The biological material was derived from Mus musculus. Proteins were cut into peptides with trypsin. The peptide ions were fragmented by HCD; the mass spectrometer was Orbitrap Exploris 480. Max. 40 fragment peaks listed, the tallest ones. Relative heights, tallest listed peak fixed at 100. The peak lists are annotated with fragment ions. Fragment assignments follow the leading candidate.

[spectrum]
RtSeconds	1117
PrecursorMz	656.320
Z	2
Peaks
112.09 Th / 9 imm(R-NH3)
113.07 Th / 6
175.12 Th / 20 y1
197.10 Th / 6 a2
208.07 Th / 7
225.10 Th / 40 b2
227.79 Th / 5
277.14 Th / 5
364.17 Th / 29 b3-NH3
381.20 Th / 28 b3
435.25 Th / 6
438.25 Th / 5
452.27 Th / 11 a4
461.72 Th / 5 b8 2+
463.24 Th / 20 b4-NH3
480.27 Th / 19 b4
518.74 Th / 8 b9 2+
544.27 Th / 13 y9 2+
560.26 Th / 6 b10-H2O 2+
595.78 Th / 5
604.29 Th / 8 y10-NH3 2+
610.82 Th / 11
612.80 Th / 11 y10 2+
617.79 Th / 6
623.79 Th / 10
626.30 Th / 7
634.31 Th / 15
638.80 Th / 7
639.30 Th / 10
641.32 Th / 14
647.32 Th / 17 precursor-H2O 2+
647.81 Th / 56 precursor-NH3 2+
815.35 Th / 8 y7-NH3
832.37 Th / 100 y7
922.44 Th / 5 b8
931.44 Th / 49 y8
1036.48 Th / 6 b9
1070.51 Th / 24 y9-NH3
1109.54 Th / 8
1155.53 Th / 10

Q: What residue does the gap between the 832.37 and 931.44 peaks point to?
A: A residue mass of 99.07, that of valine (V), matches the observed gap of 99.07.

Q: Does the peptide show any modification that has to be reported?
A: Yes, modified as follows: carbamidomethylation on C6.

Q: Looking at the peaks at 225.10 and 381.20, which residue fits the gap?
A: The peaks are 156.10 apart, matching arginine (R) with residue mass 156.10.

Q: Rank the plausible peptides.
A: SHRVPC[Carbamidomethyl]GQNTR (99%)

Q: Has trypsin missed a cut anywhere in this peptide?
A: Number missed: 1, directly after R3.

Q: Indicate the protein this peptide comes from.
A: Titin (Ttn, A2ASS6), residues 34171 to 34181.

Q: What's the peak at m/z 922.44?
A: m/z 922.44 is due to b8, that is, the first 8 residues (SHRVPCGQ), charge 1+.